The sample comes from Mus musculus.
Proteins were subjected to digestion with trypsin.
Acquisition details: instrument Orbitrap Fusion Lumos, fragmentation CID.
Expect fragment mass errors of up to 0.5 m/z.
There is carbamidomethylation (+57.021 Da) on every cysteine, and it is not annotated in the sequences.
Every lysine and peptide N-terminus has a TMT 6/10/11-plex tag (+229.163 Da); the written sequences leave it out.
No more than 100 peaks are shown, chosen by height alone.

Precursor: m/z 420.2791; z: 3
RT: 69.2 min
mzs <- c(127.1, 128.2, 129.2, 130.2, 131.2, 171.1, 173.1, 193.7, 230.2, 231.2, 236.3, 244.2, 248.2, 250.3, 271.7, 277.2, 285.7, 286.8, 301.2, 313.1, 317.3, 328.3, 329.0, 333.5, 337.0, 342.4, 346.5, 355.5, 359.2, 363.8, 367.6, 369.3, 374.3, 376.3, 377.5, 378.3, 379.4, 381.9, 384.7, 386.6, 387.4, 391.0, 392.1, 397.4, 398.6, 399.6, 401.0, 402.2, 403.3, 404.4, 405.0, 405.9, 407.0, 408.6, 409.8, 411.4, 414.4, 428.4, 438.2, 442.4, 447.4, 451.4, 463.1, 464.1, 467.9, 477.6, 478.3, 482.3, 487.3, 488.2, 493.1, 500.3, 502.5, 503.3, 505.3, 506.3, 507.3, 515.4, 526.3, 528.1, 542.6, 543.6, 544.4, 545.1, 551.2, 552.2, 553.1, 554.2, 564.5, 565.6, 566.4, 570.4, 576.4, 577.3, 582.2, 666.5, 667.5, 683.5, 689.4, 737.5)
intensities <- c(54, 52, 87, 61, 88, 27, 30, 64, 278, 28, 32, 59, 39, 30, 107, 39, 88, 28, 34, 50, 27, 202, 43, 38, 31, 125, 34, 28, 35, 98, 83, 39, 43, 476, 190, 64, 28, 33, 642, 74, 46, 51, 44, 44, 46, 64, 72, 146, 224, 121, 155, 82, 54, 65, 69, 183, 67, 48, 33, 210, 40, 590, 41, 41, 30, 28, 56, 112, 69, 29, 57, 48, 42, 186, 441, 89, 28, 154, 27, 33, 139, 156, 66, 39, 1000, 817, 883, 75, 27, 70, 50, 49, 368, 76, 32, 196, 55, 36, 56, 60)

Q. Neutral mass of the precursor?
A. 1257.815 Da. Working: subtract the proton mass 1.00728 from the m/z, then multiply by 3.

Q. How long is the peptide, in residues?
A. Peptide length = 7 residues.

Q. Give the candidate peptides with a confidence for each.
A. RLALAEK, probability 0.98

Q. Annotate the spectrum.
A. b3++ = 285.7, b4++ = 342.4, y1+ = 376.3, b6++ = 442.4, b2-NH3+ = 482.3, y2+ = 505.3, y2+ M+1 = 506.3, b3+ = 570.4, y3+ = 576.4, y3+ M+1 = 577.3, b4+ = 683.5, y4+ = 689.4

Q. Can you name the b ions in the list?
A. b3, b4 and b6.

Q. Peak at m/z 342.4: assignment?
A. The signal at m/z 342.4 is annotated b4++: the first 4 residues (RLAL), charge 2+.